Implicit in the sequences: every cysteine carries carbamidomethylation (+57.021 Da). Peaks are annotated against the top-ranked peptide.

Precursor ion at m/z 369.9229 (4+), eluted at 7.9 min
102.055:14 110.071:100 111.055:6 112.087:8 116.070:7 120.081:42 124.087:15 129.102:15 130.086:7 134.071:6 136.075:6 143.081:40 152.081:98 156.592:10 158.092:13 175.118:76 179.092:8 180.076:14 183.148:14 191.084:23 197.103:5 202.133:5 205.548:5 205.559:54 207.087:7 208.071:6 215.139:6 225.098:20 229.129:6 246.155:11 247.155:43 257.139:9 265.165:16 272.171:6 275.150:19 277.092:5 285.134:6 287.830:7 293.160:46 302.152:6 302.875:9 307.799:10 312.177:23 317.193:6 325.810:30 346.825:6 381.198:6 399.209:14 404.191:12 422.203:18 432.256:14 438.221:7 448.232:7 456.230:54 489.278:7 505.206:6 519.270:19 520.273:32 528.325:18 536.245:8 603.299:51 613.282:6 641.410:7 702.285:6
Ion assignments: y1 = 175.118, y2 = 312.177, y2^2 = 156.592, y3 = 399.209, y4 = 456.230, y5 = 603.299, y5^2 = 302.152, b1 = 180.076, b2 = 293.160, b3 = 422.203, b4 = 536.245, y1-NH3 = 158.092, y3-H2O = 381.198, y4-H2O = 438.221, b2-H2O = 275.150, b3-H2O = 404.191, a1 = 152.081, a2 = 265.165, internal SH-CO = 197.103, internal SH-H2O = 207.087, internal SH = 225.098, internal HF-CO = 257.139, internal HF = 285.134, Imm-E = 102.055, Imm-H = 110.071, Imm-R-NH3 = 112.087, Imm-F = 120.081
Call: [+42.0106]-HLENNSHFGSHR, probable, 85%
Explained intensity: 59%; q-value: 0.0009; Organism: Mus musculus

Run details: The origin of the sample is Mus musculus. Sample conditions: genotype: wild type; treatment: IgG control pull-down. Proteolytic enzyme: trypsin. Peptides were fragmented with HCD and the spectra were recorded on Q Exactive.